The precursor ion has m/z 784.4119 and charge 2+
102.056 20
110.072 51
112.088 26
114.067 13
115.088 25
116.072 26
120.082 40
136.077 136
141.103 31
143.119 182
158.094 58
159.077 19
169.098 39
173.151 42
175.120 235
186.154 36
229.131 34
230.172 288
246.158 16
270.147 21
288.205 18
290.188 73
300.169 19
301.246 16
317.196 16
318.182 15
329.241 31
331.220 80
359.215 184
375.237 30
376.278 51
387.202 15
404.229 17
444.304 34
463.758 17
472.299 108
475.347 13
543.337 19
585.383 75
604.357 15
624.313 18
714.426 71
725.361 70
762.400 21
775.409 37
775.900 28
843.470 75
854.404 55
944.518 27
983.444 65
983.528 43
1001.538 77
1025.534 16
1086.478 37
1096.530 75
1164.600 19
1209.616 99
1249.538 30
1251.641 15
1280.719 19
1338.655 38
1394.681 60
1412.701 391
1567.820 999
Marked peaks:
ion	m/z
y1 +R	175.12
y2 +A	246.16
y3 +A	317.20
y4 +S	404.23
y6 +GY	624.31
y7 +T	725.36
y8 +E	854.40
y9 +E	983.44
y10 +L	1096.53
y11 +L	1209.62
b1 +[+229.1629]-E	359.22
b2 +L	472.30
b3 +L	585.38
b4 +E	714.43
b5 +E	843.47
b6 +T	944.52
b7 +G	1001.54
b8 +Y	1164.60
b9 +S	1251.64
y1-NH3	158.09
y2-NH3	229.13
y3-NH3	300.17
y4-NH3	387.20
b7-H2O	983.53
a1	331.22
a2	444.30
prec-H2O^2+	775.41
prec-NH3^2+	775.90
prec	1567.82
imm E	102.06
imm R-NH3	112.09
imm Y	136.08
tag ion	230.17
Leading candidate: [+229.1629]-ELLEETGYSAAR
Probability: 0.99
Other contenders: -
Elemental formula: C65[13C]4H111N16[15N]O24
Share of listed intensity explained: 69%
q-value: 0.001
Species: Cupriavidus necator
Neutral mass: 1566.809 Da

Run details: Biological source: Cupriavidus necator H16. Sample details: strain: H16; material: cells. The protease here was trypsin. The peptides were measured on Q Exactive. Multiply charged fragments may be listed at their singly charged m/z, since the data were charge-deconvoluted.